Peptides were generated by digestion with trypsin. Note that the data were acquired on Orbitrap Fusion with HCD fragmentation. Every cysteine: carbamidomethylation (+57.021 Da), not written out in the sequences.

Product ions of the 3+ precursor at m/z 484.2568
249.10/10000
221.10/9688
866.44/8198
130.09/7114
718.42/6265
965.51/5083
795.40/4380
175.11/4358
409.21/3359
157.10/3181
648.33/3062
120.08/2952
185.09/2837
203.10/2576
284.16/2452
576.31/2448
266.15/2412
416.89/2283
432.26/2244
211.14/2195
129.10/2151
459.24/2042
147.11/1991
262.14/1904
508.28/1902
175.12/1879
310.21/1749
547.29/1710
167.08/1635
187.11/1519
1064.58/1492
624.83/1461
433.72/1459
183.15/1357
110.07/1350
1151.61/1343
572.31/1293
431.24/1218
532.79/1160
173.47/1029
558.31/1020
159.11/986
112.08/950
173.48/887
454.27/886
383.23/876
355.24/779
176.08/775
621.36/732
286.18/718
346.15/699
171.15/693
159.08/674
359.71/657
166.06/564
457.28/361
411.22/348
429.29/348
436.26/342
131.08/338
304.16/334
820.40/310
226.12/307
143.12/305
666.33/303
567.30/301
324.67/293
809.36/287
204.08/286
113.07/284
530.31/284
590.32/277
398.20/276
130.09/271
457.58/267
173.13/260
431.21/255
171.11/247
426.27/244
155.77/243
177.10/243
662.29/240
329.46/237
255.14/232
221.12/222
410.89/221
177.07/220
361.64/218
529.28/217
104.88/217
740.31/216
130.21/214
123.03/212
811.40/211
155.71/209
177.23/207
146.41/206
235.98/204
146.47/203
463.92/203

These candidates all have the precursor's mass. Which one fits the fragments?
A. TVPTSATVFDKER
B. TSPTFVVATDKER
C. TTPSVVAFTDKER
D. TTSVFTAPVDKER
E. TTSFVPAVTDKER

Option: C; peptide: TTPSVVAFTDKER. A count of matched b and y ions gives 5 for A, 8 for B, 17 for C, 6 for D and 8 for E.

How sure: very strong
Explained peaks: 120.08: immonium F, 175.11: a2, 175.12: y1, 185.09: b2-18, 203.10: b2, 266.15: internal-PSV-18, 284.16: internal-PSV, 286.18: internal-SVV, 304.16: y2, 324.67: y5^2, 383.23: internal-PSVV, 398.20: y6^2, 416.89: y11^3, 432.26: y3, 433.72: y7^2, 454.27: internal-PSVVA, 529.28: y4-18, 532.79: y9^2, 547.29: y4, 576.31: y10^2, 624.83: y11^2, 648.33: y5, 795.40: y6, 866.44: y7, 965.51: y8, 1064.58: y9, 1151.61: y10